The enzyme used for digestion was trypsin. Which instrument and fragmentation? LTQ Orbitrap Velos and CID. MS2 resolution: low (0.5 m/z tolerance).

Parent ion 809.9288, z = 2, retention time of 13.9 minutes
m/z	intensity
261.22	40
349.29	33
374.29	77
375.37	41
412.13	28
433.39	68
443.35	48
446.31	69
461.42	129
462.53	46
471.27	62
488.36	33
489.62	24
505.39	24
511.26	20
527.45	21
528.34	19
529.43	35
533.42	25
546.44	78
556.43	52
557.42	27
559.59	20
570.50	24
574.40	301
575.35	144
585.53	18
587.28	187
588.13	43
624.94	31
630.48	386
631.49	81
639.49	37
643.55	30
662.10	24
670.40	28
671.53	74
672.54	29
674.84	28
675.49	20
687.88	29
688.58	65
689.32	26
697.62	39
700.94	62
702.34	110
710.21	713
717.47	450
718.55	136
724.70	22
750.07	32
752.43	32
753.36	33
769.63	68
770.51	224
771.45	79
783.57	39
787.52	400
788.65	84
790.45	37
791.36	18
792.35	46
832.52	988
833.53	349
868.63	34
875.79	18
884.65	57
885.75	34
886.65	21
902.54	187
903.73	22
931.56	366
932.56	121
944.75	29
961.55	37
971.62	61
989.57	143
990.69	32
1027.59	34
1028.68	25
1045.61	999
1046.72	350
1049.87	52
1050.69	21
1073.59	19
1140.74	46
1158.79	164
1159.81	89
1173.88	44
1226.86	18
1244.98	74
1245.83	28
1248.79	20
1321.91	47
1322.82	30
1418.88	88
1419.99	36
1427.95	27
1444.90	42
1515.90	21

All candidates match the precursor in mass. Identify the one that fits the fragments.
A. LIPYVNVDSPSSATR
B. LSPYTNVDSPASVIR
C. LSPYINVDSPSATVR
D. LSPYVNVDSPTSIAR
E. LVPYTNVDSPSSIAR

LSPYINVDSPSATVR, option C. b and y ions matched: 2 for A, 8 for B, 22 for C, 10 for D and 15 for E.

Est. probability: 0.99
Fragment matches:
m/z 433.39: a4
m/z 443.35: b4-H2O
m/z 446.31: y4
m/z 461.42: b4
m/z 462.53: b4 isotope
m/z 533.42: y5
m/z 546.44: a5
m/z 556.43: b5-H2O
m/z 574.40: b5
m/z 575.35: b5 isotope
m/z 630.48: y6
m/z 631.49: y6 isotope
m/z 670.40: b6-H2O
m/z 671.53: b6-NH3
m/z 672.54: b6-NH3 isotope
m/z 688.58: b6
m/z 710.21: y13^2
m/z 717.47: y7
m/z 718.55: y7 isotope
m/z 770.51: b7-NH3
m/z 771.45: b7-NH3 isotope
m/z 787.52: b7
m/z 788.65: b7 isotope
m/z 832.52: y8
m/z 833.53: y8 isotope
m/z 902.54: b8
m/z 903.73: b8 isotope
m/z 931.56: y9
m/z 932.56: y9 isotope
m/z 961.55: a9
m/z 971.62: b9-H2O
m/z 989.57: b9
m/z 990.69: b9 isotope
m/z 1027.59: y10-H2O
m/z 1045.61: y10
m/z 1046.72: y10 isotope
m/z 1140.74: y11-H2O
m/z 1158.79: y11
m/z 1159.81: y11 isotope
m/z 1418.88: y13
m/z 1419.99: y13 isotope
m/z 1444.90: b14